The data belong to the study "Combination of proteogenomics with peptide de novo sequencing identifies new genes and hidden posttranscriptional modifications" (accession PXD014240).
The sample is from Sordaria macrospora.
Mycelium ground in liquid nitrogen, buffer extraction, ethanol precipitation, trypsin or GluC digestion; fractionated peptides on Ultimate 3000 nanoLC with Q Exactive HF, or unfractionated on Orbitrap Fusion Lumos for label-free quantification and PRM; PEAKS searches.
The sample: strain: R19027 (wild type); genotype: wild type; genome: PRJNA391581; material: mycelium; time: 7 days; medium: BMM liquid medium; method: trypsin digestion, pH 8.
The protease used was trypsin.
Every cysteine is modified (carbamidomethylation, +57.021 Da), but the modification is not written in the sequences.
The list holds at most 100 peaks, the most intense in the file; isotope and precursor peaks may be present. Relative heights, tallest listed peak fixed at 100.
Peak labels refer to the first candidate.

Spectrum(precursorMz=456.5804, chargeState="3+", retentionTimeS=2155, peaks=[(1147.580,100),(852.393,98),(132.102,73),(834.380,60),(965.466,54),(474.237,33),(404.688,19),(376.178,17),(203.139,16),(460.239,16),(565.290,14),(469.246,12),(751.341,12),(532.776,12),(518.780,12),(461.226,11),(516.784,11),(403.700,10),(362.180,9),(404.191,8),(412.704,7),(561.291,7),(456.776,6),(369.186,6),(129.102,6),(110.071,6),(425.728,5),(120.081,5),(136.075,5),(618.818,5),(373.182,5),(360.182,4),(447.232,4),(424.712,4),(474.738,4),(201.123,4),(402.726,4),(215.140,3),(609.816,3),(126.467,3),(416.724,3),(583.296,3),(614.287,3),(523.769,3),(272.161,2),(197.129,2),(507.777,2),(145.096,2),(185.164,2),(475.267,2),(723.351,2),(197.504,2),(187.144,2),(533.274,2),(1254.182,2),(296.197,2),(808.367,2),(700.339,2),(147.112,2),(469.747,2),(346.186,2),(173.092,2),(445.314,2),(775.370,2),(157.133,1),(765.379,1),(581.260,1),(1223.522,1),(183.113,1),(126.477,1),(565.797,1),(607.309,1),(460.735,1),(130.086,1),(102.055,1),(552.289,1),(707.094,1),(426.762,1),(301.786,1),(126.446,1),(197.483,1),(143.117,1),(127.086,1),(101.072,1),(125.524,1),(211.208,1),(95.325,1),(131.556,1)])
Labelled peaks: H immonium at 110.07, y1 at 132.10, int. TA-CO at 145.10, int. TA at 173.09, int. VT-H2O at 183.11, int. TL-CO at 187.14, int. TL-H2O at 197.13, int. VT at 201.12, y2 at 203.14, int. TL at 215.14, int. VTA at 272.16, b3 at 373.18, b7^2 at 376.18, b9-H2O^2 at 474.24, b9-H2O^2 M+1 at 474.74, b10-H2O^2 at 523.77, b10^2 at 532.78, b10^2 M+1 at 533.27, b11^2 at 583.30, b12-H2O^2 at 609.82, b6 at 614.29, b12^2 at 618.82, a7 at 723.35, b7 at 751.34, b8-H2O at 834.38, b8 at 852.39, b11-H2O at 1147.58
What it could be:
- DTRPSGHTLVTAL | 99%
Mods: none; Elemental formula: C58H98N18O20; Intensity explained: 62%; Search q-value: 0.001; Protein match: Phosphoacetylglucosamine mutase (SMACR_05188, A0A8S8ZSI7); Protein positions: 135-147; Organism: Sordaria macrospora; Measured neutral mass: 1366.719 Da; Residues whose order the peaks leave open: D1-R3, P4-G6, L9-V10